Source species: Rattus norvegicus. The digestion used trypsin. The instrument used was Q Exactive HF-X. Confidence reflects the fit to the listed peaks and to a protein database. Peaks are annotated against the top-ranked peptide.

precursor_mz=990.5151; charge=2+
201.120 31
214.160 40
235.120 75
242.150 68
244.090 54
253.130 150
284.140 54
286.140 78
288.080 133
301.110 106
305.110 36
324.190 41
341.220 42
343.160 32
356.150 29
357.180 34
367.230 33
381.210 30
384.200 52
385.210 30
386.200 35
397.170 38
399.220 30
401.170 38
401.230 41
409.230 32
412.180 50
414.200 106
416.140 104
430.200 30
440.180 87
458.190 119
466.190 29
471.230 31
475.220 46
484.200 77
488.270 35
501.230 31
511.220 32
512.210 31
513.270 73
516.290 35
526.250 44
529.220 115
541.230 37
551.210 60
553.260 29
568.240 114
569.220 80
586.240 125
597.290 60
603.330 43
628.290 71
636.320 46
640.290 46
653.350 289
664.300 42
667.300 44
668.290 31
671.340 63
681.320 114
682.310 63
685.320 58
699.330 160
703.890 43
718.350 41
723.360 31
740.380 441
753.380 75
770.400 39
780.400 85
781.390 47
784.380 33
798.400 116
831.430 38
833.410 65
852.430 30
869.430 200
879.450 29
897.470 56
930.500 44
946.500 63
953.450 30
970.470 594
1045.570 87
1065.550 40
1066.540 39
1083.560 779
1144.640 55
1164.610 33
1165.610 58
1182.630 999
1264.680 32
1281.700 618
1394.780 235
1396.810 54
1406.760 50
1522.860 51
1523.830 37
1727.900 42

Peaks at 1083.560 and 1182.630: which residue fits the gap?
The gap amounts to 99.070; the matching residue is valine (V) at residue mass 99.068.

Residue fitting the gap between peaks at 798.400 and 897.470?
Measured gap 99.070 versus residue mass 99.068: a match to valine (V).

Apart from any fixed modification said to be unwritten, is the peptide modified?
No reportable modification.

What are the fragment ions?
253.130 y2 +PH, 409.230 y3 +R, 653.350 y5 +PF, 740.380 y6 +S, 869.430 y7 +E, 970.470 y8 +T, 1083.560 y9 +L, 1182.630 y10 +V, 1281.700 y11 +V, 1394.780 y12 +L, 1522.860 y13 +Q, 286.140 b3 +GLD, 343.160 b4 +G, 458.190 b5 +D, 586.240 b6 +Q, 699.330 b7 +L, 798.400 b8 +V, 897.470 b9 +V, 1727.900 b16, 235.120 y2-H2O, 636.320 y5-NH3, 723.360 y6-NH3, 953.450 y8-NH3, 1065.550 y9-H2O, 1066.540 y9-NH3, 1164.610 y10-H2O, 1165.610 y10-NH3, 1264.680 y11-NH3, 440.180 b5-H2O, 568.240 b6-H2O, 569.220 b6-NH3, 681.320 b7-H2O, 682.310 b7-NH3, 780.400 b8-H2O, 879.450 b9-H2O, 671.340 a7, 770.400 a8, 242.150 QL internal, 341.220 QLV internal, 357.180 DQL internal, 401.170 LDGD internal, 401.230 PFR internal, 414.200 GDQL internal, 416.140 DGDQ internal

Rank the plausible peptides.
GLDGDQLVVLTESPFRPH
Chance of being right: 99%
Runners-up: none

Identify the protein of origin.
GDH/6PGL endoplasmic bifunctional protein (H6pd, A6IUC4), residues 715 to 732.

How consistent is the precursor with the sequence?
Since the calculated m/z is 990.5129, the error works out to +2.2 ppm.